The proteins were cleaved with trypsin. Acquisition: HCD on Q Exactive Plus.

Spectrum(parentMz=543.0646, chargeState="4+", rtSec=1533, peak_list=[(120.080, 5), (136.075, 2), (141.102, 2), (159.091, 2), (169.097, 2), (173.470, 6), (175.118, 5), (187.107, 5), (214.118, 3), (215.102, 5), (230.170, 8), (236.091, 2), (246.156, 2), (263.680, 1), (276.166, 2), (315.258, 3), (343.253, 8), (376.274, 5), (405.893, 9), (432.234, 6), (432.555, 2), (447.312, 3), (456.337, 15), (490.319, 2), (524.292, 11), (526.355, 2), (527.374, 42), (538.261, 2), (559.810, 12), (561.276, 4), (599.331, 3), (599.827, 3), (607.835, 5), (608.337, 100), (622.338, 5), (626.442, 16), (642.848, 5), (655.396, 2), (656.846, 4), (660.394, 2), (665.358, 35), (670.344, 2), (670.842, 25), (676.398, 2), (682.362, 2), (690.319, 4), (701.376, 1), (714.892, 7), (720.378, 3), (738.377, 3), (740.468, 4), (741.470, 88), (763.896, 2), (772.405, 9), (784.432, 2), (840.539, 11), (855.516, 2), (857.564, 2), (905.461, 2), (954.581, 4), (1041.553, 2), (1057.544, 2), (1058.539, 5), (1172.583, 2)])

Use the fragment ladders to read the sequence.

The precursor's neutral mass is 2168.229 Da, given m/z 543.0646 and charge 4+.

y fragments, read from the C-terminus, starting with one water and one proton (19.018):
y1 175.118: +156.100 = R
y2 246.156: +71.038 = A
y3 432.234: +186.078 = W
y4 561.276: +129.042 = E
y5 690.319: +129.043 = E
Spacing between the final y ion and MH+: 1478.92 = a gap, left open

Here is the b series, read from the N-terminus and starting from a proton (1.007):
b1 343.253: +342.246 = L/I with the terminal +229.16
b2 456.337: +113.084 = L/I
b3 527.374: +71.037 = A
b4 626.442: +99.068 = V
b5 741.470: +115.028 = D
b6 840.539: +99.069 = V
b7 954.581: +114.042 = N

Joining the ladders at b 954.581 and y 690.319: 525.34 = a gap, left open

Result: (+229.16)-LLAVDVN{525.34}EEWAR, incomplete where a mass is shown. Any L could be I.

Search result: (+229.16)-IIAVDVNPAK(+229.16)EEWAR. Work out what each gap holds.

PAK(+229.16) weighs 525.348, for the gap of 525.34.
Whole peptide: calculated 2168.236 Da, measured 2168.229.

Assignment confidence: near certain
Fragment matches: int(PA-CO) at 141.102 | immonium W at 159.091 | int(PA) at 169.097 | y1 at 175.118 | int(VD-CO) at 187.107 | int(VN) at 214.118 | int(VD) at 215.102 | tag ion at 230.170 | y2 at 246.156 | a1 at 315.258 | b1 at 343.253 | y8+++ at 405.893 | y3 at 432.234 | b2 at 456.337 | y6++ at 524.292 | int(PAK(+229.16)) at 526.355 | b3 at 527.374 | y7++ at 559.810 | y4 at 561.276 | y8-H2O++ at 599.331 | y8-NH3++ at 599.827 | y8++ at 608.337 | b4 at 626.442 | int(PAK(+229.16)E) at 655.396 | y9-NH3++ at 656.846 | y9++ at 665.358 | y5 at 690.319 | y10++ at 714.892 | b10++ at 740.468 | b5 at 741.470 | y11-NH3++ at 763.896 | y11++ at 772.405 | b6 at 840.539 | b7 at 954.581